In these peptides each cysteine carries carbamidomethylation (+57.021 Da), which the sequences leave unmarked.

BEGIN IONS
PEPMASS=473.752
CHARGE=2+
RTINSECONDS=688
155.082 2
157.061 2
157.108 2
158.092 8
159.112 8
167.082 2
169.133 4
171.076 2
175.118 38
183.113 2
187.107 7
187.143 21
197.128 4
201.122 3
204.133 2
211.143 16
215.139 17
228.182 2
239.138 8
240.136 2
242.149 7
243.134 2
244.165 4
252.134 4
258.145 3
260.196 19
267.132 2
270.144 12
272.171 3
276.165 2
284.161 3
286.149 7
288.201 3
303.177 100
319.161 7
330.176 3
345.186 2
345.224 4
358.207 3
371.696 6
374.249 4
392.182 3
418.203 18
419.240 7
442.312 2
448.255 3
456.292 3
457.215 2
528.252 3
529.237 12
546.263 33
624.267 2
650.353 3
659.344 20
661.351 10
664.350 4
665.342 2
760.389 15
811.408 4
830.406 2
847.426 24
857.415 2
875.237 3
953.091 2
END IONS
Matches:
1. VSTLQN[Deamidated]QR (prob. 0.98)
Mods: deamidation on N6; Theoretical neutral mass: 945.4880 Da; Protein match: Integrin alpha-M (ITGAM, P11215); Location: 831-838; Observed mass: 945.489 Da; Residues the ladder does not order: none
Fragment ions:
- y1-H2O+, 157.108
- y1-NH3+, 158.092
- a2+, 159.112
- y1+, 175.118
- b2+, 187.107
- int(TL-CO), 187.143
- int(TL-H2O), 197.128
- int(TL), 215.139
- int(LQ), 242.149
- b3-H2O+, 270.144
- y2-NH3+, 286.149
- y2+, 303.177
- y5++, 330.176
- y6-H2O++, 371.696
- y3+, 418.203
- y4-H2O+, 528.252
- y4-NH3+, 529.237
- y4+, 546.263
- y5+, 659.344
- y6+, 760.389
- y7+, 847.426

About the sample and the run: The sample comes from Homo sapiens. Recorded for this sample: material: monocyte culture supernatant (secretome); method: SDS-PAGE in-gel digest, nanoLC-MS/MS Q Exactive HCD, label-free. The protease here was trypsin. Spectra were acquired by HCD fragmentation.